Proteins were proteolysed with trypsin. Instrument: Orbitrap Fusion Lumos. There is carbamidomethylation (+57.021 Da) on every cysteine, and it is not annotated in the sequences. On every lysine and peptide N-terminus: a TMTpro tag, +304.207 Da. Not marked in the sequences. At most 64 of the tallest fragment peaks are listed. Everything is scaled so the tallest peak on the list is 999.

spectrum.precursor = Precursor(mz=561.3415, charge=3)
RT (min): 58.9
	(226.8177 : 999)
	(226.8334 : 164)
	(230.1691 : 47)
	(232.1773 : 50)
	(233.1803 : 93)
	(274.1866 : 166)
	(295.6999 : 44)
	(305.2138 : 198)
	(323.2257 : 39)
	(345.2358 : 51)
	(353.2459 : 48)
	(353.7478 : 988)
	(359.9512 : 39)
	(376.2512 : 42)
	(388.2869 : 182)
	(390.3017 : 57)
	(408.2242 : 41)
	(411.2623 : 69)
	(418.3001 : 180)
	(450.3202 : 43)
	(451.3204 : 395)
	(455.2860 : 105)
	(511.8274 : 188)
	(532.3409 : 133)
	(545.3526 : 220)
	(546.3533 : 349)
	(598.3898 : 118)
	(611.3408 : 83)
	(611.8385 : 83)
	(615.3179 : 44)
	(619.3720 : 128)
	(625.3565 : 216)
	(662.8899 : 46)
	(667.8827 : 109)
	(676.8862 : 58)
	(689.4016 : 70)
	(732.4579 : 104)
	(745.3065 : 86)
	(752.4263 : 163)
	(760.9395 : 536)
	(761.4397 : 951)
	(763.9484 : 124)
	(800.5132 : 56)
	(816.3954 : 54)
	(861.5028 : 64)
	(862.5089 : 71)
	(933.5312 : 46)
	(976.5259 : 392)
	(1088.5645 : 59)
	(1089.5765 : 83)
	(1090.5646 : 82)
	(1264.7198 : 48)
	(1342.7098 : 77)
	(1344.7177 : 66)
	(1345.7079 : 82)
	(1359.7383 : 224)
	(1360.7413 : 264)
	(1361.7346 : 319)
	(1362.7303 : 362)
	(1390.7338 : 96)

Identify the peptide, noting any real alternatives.
LNSLEDVRK
Posterior probability: 99%

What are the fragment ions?
353.7478 y_3++, 451.3204 y_1+, 976.5259 b_6+, 305.2138 tag ion, 418.3001 b_1+, 532.3409 b_2+, 619.3720 b_3+, 732.4579 b_4+, 862.5089 b_5+ M+1, 411.2623 y_4++, 861.5028 b_5+, 390.3017 a_1+, 345.2358 y_3-NH3++, 1264.7198 y_8+, 933.5312 y_5-NH3+, 295.6999 y_2-NH3++

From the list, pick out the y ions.
y1, y3, y4 and y8.

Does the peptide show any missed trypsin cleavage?
1, namely after R8.

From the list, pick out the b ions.
b1, b2, b3, b4, b5 and b6.